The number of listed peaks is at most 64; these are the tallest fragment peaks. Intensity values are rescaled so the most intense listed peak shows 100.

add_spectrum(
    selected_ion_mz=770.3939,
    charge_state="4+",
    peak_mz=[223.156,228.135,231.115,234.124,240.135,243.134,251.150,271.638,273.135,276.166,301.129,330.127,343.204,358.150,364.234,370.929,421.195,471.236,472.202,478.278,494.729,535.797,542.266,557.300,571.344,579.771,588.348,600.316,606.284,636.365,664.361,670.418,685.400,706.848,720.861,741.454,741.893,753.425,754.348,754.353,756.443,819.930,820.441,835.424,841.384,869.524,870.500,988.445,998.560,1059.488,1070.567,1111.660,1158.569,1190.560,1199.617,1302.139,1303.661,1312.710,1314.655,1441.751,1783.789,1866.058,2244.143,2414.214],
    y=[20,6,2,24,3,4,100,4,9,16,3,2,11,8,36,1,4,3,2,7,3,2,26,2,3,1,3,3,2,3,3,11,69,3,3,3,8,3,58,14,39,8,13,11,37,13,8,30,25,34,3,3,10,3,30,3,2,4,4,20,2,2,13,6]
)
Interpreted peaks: 223.156 (a2); 228.135 (internal IN); 243.134 (internal EI); 251.150 (b2); 271.638 (y4^2); 273.135 (internal NW-28); 276.166 (y2); 301.129 (internal NW); 358.150 (internal NWG); 364.234 (b3); 421.195 (y7^2); 471.236 (internal INWG); 478.278 (b4); 494.729 (y8^2); 542.266 (y4); 636.365 (a5); 664.361 (b5); 720.861 (b12^2); 754.348 (y6); 819.930 (y15^2); 835.424 (b7); 841.384 (y7); 988.445 (y8); 1059.488 (y9); 1158.569 (y10); 1303.661 (b11); 1314.655 (y12); 2244.143 (y20)
ID: IHINWGNPEIEHPVKGVVAFSPDHETR
Assignment confidence: 0.99
Modified residues: none
Explained intensity: 57%
Source protein: Putative digeranylgeranylglycerophospholipid reductase (NVIE_012510, A0A060HFV5)
Position in protein: 72-98
Neutral mass: 3077.546 Da

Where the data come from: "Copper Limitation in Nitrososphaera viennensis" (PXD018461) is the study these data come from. The material is from Nitrososphaera viennensis EN76. Sample conditions: strain: EN76; material: cells; treatment: copper limitation (TETA chelator); time: 13 days; extract: TRIzol protein extract. Digestion: trypsin. The instrument in this experiment was Q Exactive Plus. Charge deconvolution was applied to those fragments whose charge was readable.